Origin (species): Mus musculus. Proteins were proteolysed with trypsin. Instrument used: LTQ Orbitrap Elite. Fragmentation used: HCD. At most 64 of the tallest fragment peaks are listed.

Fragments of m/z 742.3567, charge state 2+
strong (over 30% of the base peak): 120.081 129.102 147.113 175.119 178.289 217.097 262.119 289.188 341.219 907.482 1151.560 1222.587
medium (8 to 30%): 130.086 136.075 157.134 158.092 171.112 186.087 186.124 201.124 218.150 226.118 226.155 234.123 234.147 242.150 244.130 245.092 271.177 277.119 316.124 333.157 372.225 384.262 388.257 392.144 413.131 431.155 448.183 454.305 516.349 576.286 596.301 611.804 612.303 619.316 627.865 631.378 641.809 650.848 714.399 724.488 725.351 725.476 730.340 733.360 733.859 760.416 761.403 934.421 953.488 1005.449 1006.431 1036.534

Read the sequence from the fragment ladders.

The precursor at m/z 742.3567, charge 2+, has a neutral mass of 1482.699 Da.

y ladder as read from the C-terminus, with water plus a proton (19.018) as the base:
y1 147.113: +128.095 = K
y2 218.150: +71.037 = A
y3 289.188: +71.038 = A
y4 388.257: +99.069 = V
y5 516.349: +128.092 = K
y6 631.378: +115.029 = D
y7 760.416: +129.038 = E
y8 907.482: +147.066 = F
y9 1036.534: +129.052 = E
y10 1151.560: +115.026 = D
y11 1222.587: +71.027 = A
From the final y ion to the full peptide (MH+): 261.12 = a gap, perhaps F + N

The b ladder begins at 1.007 (a proton) and is read from the N-terminus:
b2 262.119: +261.112 = a gap, perhaps F + N
b3 333.157: +71.038 = A
b4 448.183: +115.026 = D

Result: <261.112>ADEFEDKVAAK, incomplete where a mass is shown.

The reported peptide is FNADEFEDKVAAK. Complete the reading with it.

The gap of 261.112 is FN, calculated 261.111.
Whole peptide: calculated 1482.699 Da, measured 1482.699.

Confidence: very strong
Identified fragments: F immonium at 120.08, y1-H2O+ at 129.10, y1-NH3+ at 130.09, y1+ at 147.11, int(NA-CO) at 158.09, int(VA) at 171.11, int(NA) at 186.09, y2-NH3+ at 201.12, y2+ at 218.15, a2+ at 234.12, int(VAA) at 242.15, int(DK) at 244.13, b2-NH3+ at 245.09, b2+ at 262.12, y3-H2O+ at 271.18, int(EF) at 277.12, y3+ at 289.19, b3+ at 333.16, y4+ at 388.26, int(DEF) at 392.14, b4-NH3+ at 431.16, b4+ at 448.18, y5+ at 516.35, y10++ at 576.29, y11++ at 611.80, y6+ at 631.38, parent-H2O++ at 733.36, parent-H2O++ isotope at 733.86, y7+ at 760.42, y8+ at 907.48, y9+ at 1036.53, y10+ at 1151.56, y11+ at 1222.59